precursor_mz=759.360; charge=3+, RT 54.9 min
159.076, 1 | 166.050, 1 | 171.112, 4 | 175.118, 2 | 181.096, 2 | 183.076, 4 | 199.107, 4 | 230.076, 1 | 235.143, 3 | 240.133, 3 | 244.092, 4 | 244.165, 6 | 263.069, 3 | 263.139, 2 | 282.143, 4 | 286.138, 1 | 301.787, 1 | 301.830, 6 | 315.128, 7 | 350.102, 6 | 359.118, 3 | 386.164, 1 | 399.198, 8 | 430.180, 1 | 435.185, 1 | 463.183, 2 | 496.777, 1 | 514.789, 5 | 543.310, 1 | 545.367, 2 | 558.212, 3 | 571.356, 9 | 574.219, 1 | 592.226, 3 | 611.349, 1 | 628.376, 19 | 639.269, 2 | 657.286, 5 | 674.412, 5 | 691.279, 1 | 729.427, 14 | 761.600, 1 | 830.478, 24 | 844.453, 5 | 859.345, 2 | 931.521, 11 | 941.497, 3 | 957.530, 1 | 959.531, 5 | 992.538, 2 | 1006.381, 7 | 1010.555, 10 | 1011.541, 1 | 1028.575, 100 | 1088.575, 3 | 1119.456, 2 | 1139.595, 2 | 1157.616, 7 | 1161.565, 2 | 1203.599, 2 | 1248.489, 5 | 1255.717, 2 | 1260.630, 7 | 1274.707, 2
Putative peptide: AQDAGDVSDM[Oxidation]LEPTTTGPSVLR
P(correct): 99%
Mods: oxidation on M10
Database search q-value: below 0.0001
From protein: Uncharacterized protein (SMACR_02812, A0A8S8ZVF3)
Organism: Sordaria macrospora
Precursor neutral mass: 2275.058 Da
Peak assignments:
159.076, 1 internal TG | 166.050, 1 n/a | 171.112, 4 internal PT-CO | 175.118, 2 y1 | 181.096, 2 internal PT-H2O | 183.076, 4 b2-NH3 | 199.107, 4 internal PT | 230.076, 1 n/a | 235.143, 3 n/a | 240.133, 3 n/a | 244.092, 4 internal QD | 244.165, 6 n/a | 263.069, 3 internal DM[Oxidation] | 263.139, 2 n/a | 282.143, 4 n/a | 286.138, 1 n/a | 301.787, 1 n/a | 301.830, 6 n/a | 315.128, 7 b3 | 350.102, 6 internal SDM[Oxidation] | 359.118, 3 internal DAGD | 386.164, 1 b4 | 399.198, 8 n/a | 430.180, 1 n/a | 435.185, 1 n/a | 463.183, 2 internal SDM[Oxidation]L | 496.777, 1 n/a | 514.789, 5 y10++ | 543.310, 1 n/a | 545.367, 2 n/a | 558.212, 3 b6 | 571.356, 9 y5 | 574.219, 1 n/a | 592.226, 3 n/a | 611.349, 1 y6-NH3 | 628.376, 19 y6 | 639.269, 2 b7-H2O | 657.286, 5 b7 | 674.412, 5 n/a | 691.279, 1 n/a | 729.427, 14 y7 | 761.600, 1 n/a | 830.478, 24 y8 | 844.453, 5 n/a | 859.345, 2 b9 | 931.521, 11 y9 | 941.497, 3 n/a | 957.530, 1 n/a | 959.531, 5 n/a | 992.538, 2 n/a | 1006.381, 7 b10 | 1010.555, 10 y10-H2O | 1011.541, 1 y10-NH3 | 1028.575, 100 y10 | 1088.575, 3 n/a | 1119.456, 2 b11 | 1139.595, 2 y11-H2O | 1157.616, 7 y11 | 1161.565, 2 n/a | 1203.599, 2 n/a | 1248.489, 5 b12 | 1255.717, 2 n/a | 1260.630, 7 n/a | 1274.707, 2 n/a

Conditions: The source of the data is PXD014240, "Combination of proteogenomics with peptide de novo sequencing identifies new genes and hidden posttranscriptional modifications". organism=Sordaria macrospora. Sample conditions: strain: R19027 (wild type); genotype: wild type; genome: PRJNA391581; material: mycelium; time: 7 days; medium: BMM liquid medium; method: trypsin digestion, pH 8. Protease for the digest: trypsin.